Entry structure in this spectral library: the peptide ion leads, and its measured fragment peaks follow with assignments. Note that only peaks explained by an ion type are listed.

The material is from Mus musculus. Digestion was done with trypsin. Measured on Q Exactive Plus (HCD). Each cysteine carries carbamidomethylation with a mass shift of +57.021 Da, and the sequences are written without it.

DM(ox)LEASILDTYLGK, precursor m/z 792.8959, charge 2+
263.069; I=100 <b2>
136.076; I=72 <imm Y>
1080.592; I=34 <y10>
1009.557; I=29 <y9>
376.153; I=27 <b3>
809.441; I=25 <y7>
1209.637; I=19 <y11>
696.357; I=18 <y6>
204.134; I=17 <y2>
129.102; I=17 <y1-H2O>
317.218; I=16 <y3>
581.329; I=16 <y5>
173.128; I=15 <internal SI-CO>
1322.720; I=15 <y12>
480.282; I=15 <y4>
147.113; I=14 <y1>
201.123; I=14 <internal SI>
922.528; I=11 <y8>
505.196; I=10 <b4>
312.156; I=9 <b3-CH4SO>
199.071; I=9 <b2-CH4SO>
243.133; I=9 <internal LE>
Match confidence: 0.99